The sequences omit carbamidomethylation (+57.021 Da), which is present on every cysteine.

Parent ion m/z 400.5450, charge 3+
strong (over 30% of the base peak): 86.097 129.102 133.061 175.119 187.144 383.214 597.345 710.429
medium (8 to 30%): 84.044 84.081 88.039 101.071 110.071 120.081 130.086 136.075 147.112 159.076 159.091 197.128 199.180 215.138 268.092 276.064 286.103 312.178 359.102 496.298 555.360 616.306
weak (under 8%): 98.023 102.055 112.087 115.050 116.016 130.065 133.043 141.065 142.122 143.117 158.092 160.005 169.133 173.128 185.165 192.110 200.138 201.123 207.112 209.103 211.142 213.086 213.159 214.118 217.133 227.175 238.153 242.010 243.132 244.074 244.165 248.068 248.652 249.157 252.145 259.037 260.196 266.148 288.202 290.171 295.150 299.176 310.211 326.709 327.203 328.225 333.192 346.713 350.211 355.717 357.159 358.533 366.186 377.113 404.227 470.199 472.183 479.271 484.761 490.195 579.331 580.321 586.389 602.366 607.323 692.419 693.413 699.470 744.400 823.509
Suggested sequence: DCTILTIAHR
Est. probability: 99%
PTMs: only the fixed ones
Chemical formula: C50H86N16O16S
Monoisotopic mass: 1198.6128 Da
Precursor mass error: +0.3 ppm
Fragment ions: [(86.097, "imm L/I"), (187.144, "TI-CO internal"), (597.345, "y5"), (383.214, "y3"), (710.429, "y6"), (175.119, "y1"), (496.298, "y4"), (215.138, "TI internal"), (88.039, "a1"), (110.071, "imm H"), (312.178, "y2"), (276.064, "b2"), (359.102, "b3-H2O"), (199.180, "IL-CO internal"), (197.128, "TI-H2O internal"), (377.113, "b3"), (209.103, "AH internal"), (472.183, "b4-H2O"), (295.150, "y2-NH3"), (248.652, "y4++"), (248.068, "a2"), (366.186, "y3-NH3"), (299.176, "y5++"), (227.175, "IL internal"), (158.092, "y1-NH3"), (310.211, "TIL-H2O internal"), (692.419, "y6-H2O"), (192.110, "y3++"), (579.331, "y5-H2O"), (346.713, "y6-H2O++"), (580.321, "y5-NH3"), (112.087, "imm R-NH3"), (133.043, "imm C(cam)"), (355.717, "y6++"), (479.271, "y4-NH3"), (290.171, "y5-H2O++"), (823.509, "y7"), (328.225, "TIL internal"), (490.195, "b4")]

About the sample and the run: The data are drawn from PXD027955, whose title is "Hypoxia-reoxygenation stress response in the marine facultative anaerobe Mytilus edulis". The sample analysed here came from Mytilus edulis. Conditions of this sample: material: digestive gland mitochondria; extract: phosphoprotein enrichment; treatment: hypoxia-reoxygenation (10 min anoxia, 15 min reoxygenation). For digestion, trypsin was used. Spectra were acquired on Q Exactive.